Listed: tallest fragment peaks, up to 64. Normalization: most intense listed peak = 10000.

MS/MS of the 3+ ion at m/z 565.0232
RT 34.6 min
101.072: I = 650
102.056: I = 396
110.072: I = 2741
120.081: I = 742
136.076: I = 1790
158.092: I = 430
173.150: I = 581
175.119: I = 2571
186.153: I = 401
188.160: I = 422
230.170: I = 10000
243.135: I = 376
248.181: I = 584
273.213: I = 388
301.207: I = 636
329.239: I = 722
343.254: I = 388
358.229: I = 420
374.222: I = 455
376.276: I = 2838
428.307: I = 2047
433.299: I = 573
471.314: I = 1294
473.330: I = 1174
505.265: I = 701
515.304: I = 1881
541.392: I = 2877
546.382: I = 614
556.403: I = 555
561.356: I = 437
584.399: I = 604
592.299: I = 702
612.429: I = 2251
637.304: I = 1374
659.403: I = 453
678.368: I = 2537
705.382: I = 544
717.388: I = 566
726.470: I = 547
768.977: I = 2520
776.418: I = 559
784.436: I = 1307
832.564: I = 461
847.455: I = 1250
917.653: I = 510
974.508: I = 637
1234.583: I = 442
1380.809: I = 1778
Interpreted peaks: 376.28 -> y1 +K[TMT6plex] | 917.65 -> y4 +ALK[TMT6plex] | 374.22 -> b2 +[TMT6plex]-SG | 505.27 -> b3 +M | 592.30 -> b4 +S | 705.38 -> b5 +L | 776.42 -> b6 +A | 847.46 -> b7 +A | 659.40 -> b9^2+ +LK[TMT6plex] | 230.17 -> tag ion
Top candidate: [TMT6plex]-SGMSLAALK[TMT6plex]K[TMT6plex] [very likely]
Elemental formula: C67[13C]12H140N15[15N]3O19S
Calculated monoisotopic mass: 1692.0576 Da
Precursor error: -5.8 ppm
Explained intensity: 31%
Bonds covered: 7 of 9
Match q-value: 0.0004
Order not shown by the fragments: S1-G2, L8-K9

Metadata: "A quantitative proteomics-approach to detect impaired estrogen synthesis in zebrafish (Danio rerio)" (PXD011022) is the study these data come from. Derived from Danio rerio. Tissue homogenized in urea/thiourea/CHAPS/TEAB; TCEP reduction, iodoacetamide alkylation, overnight trypsin digestion; TMT-6plex labelling and pooling; nanoLC gradient 5–95% acetonitrile, data-dependent acquisition on Q Exactive. Experimental condition: material: testis; time: 21 days exposure. For digestion, trypsin was used. Mass spectrometer used: Q Exactive.